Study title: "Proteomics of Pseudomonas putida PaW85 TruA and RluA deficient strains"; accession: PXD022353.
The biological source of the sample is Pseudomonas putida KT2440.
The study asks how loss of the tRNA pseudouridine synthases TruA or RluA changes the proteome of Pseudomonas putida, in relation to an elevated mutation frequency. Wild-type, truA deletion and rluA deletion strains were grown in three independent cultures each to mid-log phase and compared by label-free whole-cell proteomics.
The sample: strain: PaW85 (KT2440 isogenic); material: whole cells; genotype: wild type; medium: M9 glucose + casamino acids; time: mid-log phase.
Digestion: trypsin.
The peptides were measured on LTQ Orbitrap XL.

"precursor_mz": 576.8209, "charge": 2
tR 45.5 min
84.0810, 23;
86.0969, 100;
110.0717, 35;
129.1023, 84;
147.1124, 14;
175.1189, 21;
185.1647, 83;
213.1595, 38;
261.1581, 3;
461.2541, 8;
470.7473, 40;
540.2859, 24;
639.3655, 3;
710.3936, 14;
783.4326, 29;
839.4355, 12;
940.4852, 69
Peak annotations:
147.1124: y1
261.1581: y3
540.2859: y6
710.3936: y8
839.4355: y9
940.4852: y10
470.7473: y10++
213.1595: b2
129.1023: y1-H2O
185.1647: a2
84.0810: Imm-K-NH3
86.0969: Imm-L/I
110.0717: Imm-H
Candidates, best first:
#1 IVTEAVHAAGGK 0.99
Modifications: none
Theoretical neutral mass: 1151.6299 Da
Precursor error: -2.3 ppm
Bonds covered: 6 of 11
From protein: 2,4-dienoyl-CoA reductase (fadH, Q88LC7)
Protein positions: 104-115
Protein's organism: Pseudomonas putida
Measured neutral mass: 1151.627 Da
Order taken from the database: I1-V2, A5-V6, H7-A9